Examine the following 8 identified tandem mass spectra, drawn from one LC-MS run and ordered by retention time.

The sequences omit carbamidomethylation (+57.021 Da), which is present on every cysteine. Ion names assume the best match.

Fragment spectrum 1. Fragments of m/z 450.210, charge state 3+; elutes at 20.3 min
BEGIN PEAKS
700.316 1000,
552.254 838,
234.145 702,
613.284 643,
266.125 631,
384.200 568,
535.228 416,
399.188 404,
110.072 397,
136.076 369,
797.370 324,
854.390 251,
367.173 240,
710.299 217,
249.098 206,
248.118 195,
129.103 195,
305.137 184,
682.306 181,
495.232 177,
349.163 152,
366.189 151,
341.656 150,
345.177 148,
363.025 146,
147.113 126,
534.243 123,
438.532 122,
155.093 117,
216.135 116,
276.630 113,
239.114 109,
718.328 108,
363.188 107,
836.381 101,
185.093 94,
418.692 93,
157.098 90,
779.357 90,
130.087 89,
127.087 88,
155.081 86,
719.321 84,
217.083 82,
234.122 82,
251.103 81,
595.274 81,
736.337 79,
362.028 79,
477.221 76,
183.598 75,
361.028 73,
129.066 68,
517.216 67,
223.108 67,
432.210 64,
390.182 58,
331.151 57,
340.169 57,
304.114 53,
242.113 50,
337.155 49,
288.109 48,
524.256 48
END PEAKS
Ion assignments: y1 +K (147.113) | y2 +S (234.145) | y3 +E (363.188) | y5 +YS (613.284) | y6 +S (700.316) | y7 +P (797.370) | y7^2+ (399.188) | y8 +G (854.390) | b2 +HQ (266.125) | b3 +T (367.173) | b4 +Q (495.232) | b4^2+ (248.118) | b5 +G (552.254) | b5^2+ (276.630) | b7 +PS (736.337) | y1-H2O (129.103) | y1-NH3 (130.087) | y2-H2O (216.135) | y3-H2O (345.177) | y4-H2O (432.210) | y5-H2O (595.274) | y6-H2O (682.306) | y6-H2O^2+ (341.656) | y7-H2O (779.357) | y7-H2O^2+ (390.182) | y8-H2O (836.381) | y8-H2O^2+ (418.692) | b2-NH3 (249.098) | b3-H2O (349.163) | b4-H2O (477.221) | b4-H2O^2+ (239.114) | b5-H2O (534.243) | b5-NH3 (535.228) | b7-H2O (718.328) | a5 (524.256) | internal GP-CO (127.087) | internal GP (155.081) | internal PS-CO (157.098) | internal PS (185.093) | internal SE (217.083) | internal SY-CO (223.108) | internal GPS (242.113) | internal SY (251.103) | internal SES (304.114) | imm H (110.072) | imm Y (136.076)
Sequence: HQTQGPSYSESK, probability 99%
Modifications: none
Molecular formula: C56H85N17O22
Monoisotopic mass: 1347.6055 Da
Stretches of unproven order: H1-Q2, Y8-S9

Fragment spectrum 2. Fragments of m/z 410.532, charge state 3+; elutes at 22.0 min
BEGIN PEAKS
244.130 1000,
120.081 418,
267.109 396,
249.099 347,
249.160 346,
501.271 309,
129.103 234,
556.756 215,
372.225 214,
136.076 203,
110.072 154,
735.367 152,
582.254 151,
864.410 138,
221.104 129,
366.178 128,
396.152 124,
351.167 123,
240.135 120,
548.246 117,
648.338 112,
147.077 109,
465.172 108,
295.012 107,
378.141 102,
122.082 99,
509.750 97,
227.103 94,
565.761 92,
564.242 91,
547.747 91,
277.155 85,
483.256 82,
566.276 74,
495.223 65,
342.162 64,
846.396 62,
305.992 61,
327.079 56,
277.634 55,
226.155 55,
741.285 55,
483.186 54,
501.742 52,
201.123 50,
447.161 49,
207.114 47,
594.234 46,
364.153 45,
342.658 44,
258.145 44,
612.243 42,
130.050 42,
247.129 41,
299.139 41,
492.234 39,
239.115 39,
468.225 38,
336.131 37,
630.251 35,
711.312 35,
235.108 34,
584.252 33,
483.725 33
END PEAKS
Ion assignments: y1 +Q (147.077) | y2 +P (244.130) | y3 +K (372.225) | y4 +E (501.271) | y5 +F (648.338) | y6 +S (735.367) | y7 +E (864.410) | y9^2+ +EH (565.761) | b3 +VEH (366.178) | b4 +E (495.223) | b5 +S (582.254) | y1-NH3 (130.050) | y2-NH3 (227.103) | y4-H2O (483.256) | y7-H2O (846.396) | y8-H2O^2+ (492.234) | y9-H2O^2+ (556.756) | b5-H2O (564.242) | b6-H2O (711.312) | a2 (201.123) | internal SF-CO (207.114) | internal KP (226.155) | internal SF (235.108) | internal EH-CO (239.115) | internal EK-H2O (240.135) | internal EH-H2O (249.099) | internal EK (258.145) | internal EH (267.109) | internal ESF (364.153) | internal EHE-H2O (378.141) | internal EHE (396.152) | internal EHES (483.186) | imm H (110.072) | imm F (120.081)
Sequence: VEHESFEKPQ, probability 99%
Modifications: none
Molecular formula: C54H80N14O19
Monoisotopic mass: 1228.5724 Da
Stretches of unproven order: E2-H3

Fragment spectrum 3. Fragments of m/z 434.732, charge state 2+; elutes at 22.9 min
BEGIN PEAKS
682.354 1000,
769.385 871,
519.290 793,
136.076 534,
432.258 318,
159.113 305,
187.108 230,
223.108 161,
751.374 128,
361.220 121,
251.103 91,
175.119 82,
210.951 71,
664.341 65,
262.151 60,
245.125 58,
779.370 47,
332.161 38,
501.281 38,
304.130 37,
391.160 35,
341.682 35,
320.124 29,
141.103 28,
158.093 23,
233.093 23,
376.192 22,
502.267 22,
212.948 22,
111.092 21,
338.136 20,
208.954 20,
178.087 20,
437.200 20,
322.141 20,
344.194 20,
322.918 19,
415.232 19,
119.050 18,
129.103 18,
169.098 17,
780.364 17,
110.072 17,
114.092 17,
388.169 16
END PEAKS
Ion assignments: y1 +R (175.119) | y2 +S (262.151) | y3 +V (361.220) | y4 +A (432.258) | y5 +S (519.290) | y6 +Y (682.354) | y6^2+ (341.682) | y7 +S (769.385) | b2 +VS (187.108) | b4 +YS (437.200) | y1-NH3 (158.093) | y2-NH3 (245.125) | y3-NH3 (344.194) | y4-NH3 (415.232) | y5-H2O (501.281) | y5-NH3 (502.267) | y6-H2O (664.341) | y7-H2O (751.374) | y7-H2O^2+ (376.192) | b2-H2O (169.098) | b3-H2O (332.161) | a2 (159.113) | internal SY-CO (223.108) | internal SY-H2O (233.093) | internal SY (251.103) | internal YSA-H2O (304.130) | internal SYS-H2O (320.124) | internal YSA (322.141) | internal SYS (338.136) | imm Y (136.076)
Sequence: VSYSAVSR, probability 99%
Modifications: none
Molecular formula: C37H61N11O13
Monoisotopic mass: 867.4450 Da
Stretches of unproven order: none

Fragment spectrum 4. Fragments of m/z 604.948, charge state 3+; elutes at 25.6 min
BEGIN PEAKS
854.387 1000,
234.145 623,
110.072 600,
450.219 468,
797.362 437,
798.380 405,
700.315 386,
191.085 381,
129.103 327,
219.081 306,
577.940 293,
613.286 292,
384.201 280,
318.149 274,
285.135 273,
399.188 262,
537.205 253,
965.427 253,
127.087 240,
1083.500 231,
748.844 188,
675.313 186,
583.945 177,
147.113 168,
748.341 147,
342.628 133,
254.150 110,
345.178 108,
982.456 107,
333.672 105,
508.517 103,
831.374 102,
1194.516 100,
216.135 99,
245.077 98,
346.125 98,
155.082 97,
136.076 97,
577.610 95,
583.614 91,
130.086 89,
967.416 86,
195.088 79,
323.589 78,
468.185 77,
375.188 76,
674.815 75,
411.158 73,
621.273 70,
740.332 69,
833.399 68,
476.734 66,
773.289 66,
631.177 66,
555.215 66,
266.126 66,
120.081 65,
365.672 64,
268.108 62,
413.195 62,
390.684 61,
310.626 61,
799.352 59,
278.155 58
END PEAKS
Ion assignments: y1 +K (147.113) | y2 +S (234.145) | y4 +SE (450.219) | y5 +Y (613.286) | y6 +S (700.315) | y7 +P (797.362) | y7^2+ (399.188) | y8 +G (854.387) | y9 +Q (982.456) | y10 +T (1083.500) | y12^2+ +HQ (674.815) | y13^2+ +F (748.341) | y15^2+ +AV (833.399) | b2 +M(+15.99)A (219.081) | b3 +V (318.149) | b6^2+ +FHQ (365.672) | b7 +T (831.374) | y1-H2O (129.103) | y1-NH3 (130.086) | y2-H2O (216.135) | y3-H2O (345.178) | y9-NH3 (965.427) | y11-NH3 (1194.516) | b2-CH4SO (155.082) | b3-CH4SO (254.150) | a2 (191.085) | precursor-CH4SO^3+ (583.614) | internal HQ (266.126) | internal FH (285.135) | internal VFH (384.201) | internal FHQ (413.195) | imm H (110.072) | imm F (120.081) | imm Y (136.076) | precursor-CH4SO^3+ iso1 (583.945) | y13^2+ iso1 (748.844)
Sequence: M(+15.99)AVFHQTQGPSYSESK, probability 99%
Modifications: oxidation on M1
Molecular formula: C78H117N21O27S
Monoisotopic mass: 1811.8148 Da
Stretches of unproven order: H5-Q6, S13-E14

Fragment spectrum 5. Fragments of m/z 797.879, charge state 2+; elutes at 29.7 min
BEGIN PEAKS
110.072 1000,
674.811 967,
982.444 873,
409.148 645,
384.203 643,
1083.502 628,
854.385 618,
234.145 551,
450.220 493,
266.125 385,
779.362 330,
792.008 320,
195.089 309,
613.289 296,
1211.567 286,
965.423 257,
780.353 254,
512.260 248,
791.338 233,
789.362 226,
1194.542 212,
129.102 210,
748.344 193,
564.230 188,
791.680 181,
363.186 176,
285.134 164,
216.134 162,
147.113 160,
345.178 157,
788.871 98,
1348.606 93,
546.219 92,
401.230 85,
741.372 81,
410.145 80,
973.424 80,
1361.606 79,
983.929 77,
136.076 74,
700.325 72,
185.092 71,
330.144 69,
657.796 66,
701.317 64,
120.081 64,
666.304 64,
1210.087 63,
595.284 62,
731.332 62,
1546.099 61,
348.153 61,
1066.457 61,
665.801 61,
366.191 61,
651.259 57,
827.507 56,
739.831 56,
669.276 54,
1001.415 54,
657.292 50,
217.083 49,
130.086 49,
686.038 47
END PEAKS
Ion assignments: y1 +K (147.113) | y2 +S (234.145) | y3 +E (363.186) | y4 +S (450.220) | y5 +Y (613.289) | y6 +S (700.325) | y8 +GP (854.385) | y9 +Q (982.444) | y10 +T (1083.502) | y11 +Q (1211.567) | y12 +H (1348.606) | y12^2+ (674.811) | y13^2+ +F (748.344) | b3 +VFH (384.203) | b4 +Q (512.260) | b6 +TQ (741.372) | b12 (1361.606) | y1-H2O (129.102) | y1-NH3 (130.086) | y2-H2O (216.134) | y3-H2O (345.178) | y5-H2O (595.284) | y7-H2O (779.362) | y7-NH3 (780.353) | y9-NH3 (965.423) | y10-NH3 (1066.457) | y11-NH3 (1194.542) | y12-H2O^2+ (665.801) | y12-NH3^2+ (666.304) | y13-NH3^2+ (739.831) | b3-H2O (366.191) | precursor-H2O^2+ (788.871) | precursor-NH3^2+ (789.362) | internal PS (185.092) | internal SE (217.083) | internal HQ (266.125) | internal FH (285.134) | internal PSY-H2O (330.144) | internal PSY (348.153) | internal PSYSE (564.230) | internal PSYSES (651.259) | imm H (110.072) | imm F (120.081) | imm Y (136.076)
Sequence: VFHQTQGPSYSESK, probability 99%
Modifications: none
Molecular formula: C70H103N19O24
Monoisotopic mass: 1593.7423 Da
Stretches of unproven order: G7-P8

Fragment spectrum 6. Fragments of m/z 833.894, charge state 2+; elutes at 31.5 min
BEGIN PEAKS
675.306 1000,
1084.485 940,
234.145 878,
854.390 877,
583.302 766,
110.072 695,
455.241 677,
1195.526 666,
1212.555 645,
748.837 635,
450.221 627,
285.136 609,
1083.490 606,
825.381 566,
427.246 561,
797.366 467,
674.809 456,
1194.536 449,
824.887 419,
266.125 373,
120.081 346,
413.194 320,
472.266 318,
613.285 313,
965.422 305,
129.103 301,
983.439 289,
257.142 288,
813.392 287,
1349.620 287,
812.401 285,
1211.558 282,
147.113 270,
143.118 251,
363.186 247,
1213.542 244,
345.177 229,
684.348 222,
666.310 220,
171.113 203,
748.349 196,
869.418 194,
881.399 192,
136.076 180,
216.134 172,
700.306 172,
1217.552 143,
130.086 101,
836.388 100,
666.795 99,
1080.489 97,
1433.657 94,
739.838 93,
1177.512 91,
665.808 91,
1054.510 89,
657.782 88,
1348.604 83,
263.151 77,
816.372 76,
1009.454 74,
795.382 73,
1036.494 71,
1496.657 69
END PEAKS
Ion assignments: y1 +K (147.113) | y2 +S (234.145) | y3 +E (363.186) | y4 +S (450.221) | y5 +Y (613.285) | y6 +S (700.306) | y7 +P (797.366) | y8 +G (854.390) | y9 +Q(+0.98) (983.439) | y10 +T (1084.485) | y11 +Q (1212.555) | y12 +H (1349.620) | y12^2+ (675.306) | y13 +F (1496.657) | y13^2+ (748.837) | b2 +AV (171.113) | b4 +FH (455.241) | b5 +Q (583.302) | b6 +T (684.348) | b7 +Q(+0.98) (813.392) | b10 +GPS (1054.510) | b11 +Y (1217.552) | b13 +SE (1433.657) | y1-H2O (129.103) | y1-NH3 (130.086) | y2-H2O (216.134) | y3-H2O (345.177) | y8-H2O (836.388) | y9-H2O (965.422) | y11-H2O (1194.536) | y11-NH3 (1195.526) | y12-H2O^2+ (666.310) | y12-NH3^2+ (666.795) | y13-H2O^2+ (739.838) | b7-H2O (795.382) | b10-H2O (1036.494) | a2 (143.118) | a4 (427.246) | precursor-H2O^2+ (824.887) | precursor-NH3^2+ (825.381) | internal FH-CO (257.142) | internal HQ (266.125) | internal FH (285.136) | internal FHQ (413.194) | imm H (110.072) | imm F (120.081) | imm Y (136.076)
Sequence: AVFHQTQ(+0.98)GPSYSESK, probability 99%
Modifications: deamidation on Q7
Molecular formula: C73H107N19O26
Monoisotopic mass: 1665.7635 Da
Stretches of unproven order: A1-V2

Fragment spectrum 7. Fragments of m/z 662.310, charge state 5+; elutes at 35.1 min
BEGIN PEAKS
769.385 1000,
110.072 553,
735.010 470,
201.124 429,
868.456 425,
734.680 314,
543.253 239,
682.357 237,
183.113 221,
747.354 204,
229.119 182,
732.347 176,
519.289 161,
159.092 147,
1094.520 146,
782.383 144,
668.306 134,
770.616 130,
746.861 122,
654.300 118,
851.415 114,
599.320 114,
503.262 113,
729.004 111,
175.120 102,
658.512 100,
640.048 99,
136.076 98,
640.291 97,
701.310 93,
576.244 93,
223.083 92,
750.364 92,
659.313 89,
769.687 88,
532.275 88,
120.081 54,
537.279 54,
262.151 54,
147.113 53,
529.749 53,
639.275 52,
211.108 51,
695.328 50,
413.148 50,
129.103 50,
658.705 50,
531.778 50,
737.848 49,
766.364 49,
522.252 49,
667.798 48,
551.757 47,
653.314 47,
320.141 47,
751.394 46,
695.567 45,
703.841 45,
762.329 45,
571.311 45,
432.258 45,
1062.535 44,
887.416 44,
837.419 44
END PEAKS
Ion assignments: y1 +R (175.120) | y2 +S (262.151) | y4 +AV (432.258) | y5 +S (519.289) | y6 +Y (682.357) | y7 +S (769.385) | y8 +V (868.456) | y9^2+ +H (503.262) | y10 +G (1062.535) | y10^2+ (531.778) | y15^2+ (746.861) | y16^2+ +A (782.383) | y22^3+ (734.680) | y13-NH3^2+ (659.313) | y15-H2O^2+ (737.848) | precursor-H2O^5+ (658.705) | internal PSSTEH (639.275) | imm H (110.072) | imm Y (136.076) | imm W (159.092) | y22^3+ iso1 (735.010)
Sequence: VLWHCHLCPSSTEHASASANGHVSYSAVSR, probability 90%
Modifications: only the fixed ones
Molecular formula: C140H211N45O45S2
Monoisotopic mass: 3306.5047 Da
Stretches of unproven order: V1-C8, P9-H14, S16-N20, A27-V28

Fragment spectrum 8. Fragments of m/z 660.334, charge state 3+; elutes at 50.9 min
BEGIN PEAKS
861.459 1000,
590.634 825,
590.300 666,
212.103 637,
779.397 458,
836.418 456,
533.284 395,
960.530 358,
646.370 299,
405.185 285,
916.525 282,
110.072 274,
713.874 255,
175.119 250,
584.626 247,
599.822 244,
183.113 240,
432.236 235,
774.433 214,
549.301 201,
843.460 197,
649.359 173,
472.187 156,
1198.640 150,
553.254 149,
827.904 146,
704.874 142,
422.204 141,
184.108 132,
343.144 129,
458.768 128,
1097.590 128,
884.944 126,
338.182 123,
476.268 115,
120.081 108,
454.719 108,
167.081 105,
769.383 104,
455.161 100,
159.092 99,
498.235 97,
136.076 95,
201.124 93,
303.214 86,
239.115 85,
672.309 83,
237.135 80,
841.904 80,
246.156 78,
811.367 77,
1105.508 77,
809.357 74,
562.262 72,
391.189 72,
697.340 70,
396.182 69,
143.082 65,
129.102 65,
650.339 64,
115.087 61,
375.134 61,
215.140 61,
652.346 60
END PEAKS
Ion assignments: y1 +R (175.119) | y2 +A (246.156) | y3 +W (432.236) | y4 +T (533.284) | y5 +L (646.370) | y6 +Q (774.433) | y7 +S (861.459) | y8 +V (960.530) | y9 +H (1097.590) | y9^2+ (549.301) | y10 +T (1198.640) | y10^2+ (599.822) | y11^2+ +V (649.359) | y12^2+ +E (713.874) | y13^2+ +M (779.397) | y14^2+ +N (836.418) | y15^2+ +P (884.944) | y15^3+ (590.300) | b4 (422.204) | y7-H2O (843.460) | y12-H2O^2+ (704.874) | y14-NH3^2+ (827.904) | a2 (183.113) | internal PN-CO (184.108) | internal VT (201.124) | internal PN (212.103) | internal LT (215.140) | internal HV (237.135) | internal TH (239.115) | internal VTH (338.182) | internal PNM (343.144) | internal NME (375.134) | internal PNME (472.187) | imm H (110.072) | imm W (159.092) | y15^3+ iso1 (590.634)
Sequence: (-17.03)-QVPNMEVTHVSQLTWAR, probability 99%
Modifications: cyclisation to pyroglutamate on the N-terminus
Molecular formula: C87H135N25O26S
Monoisotopic mass: 1977.9731 Da
Stretches of unproven order: Q1-V2

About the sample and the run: The sample was taken from Homo sapiens. The peptide ions were fragmented by HCD.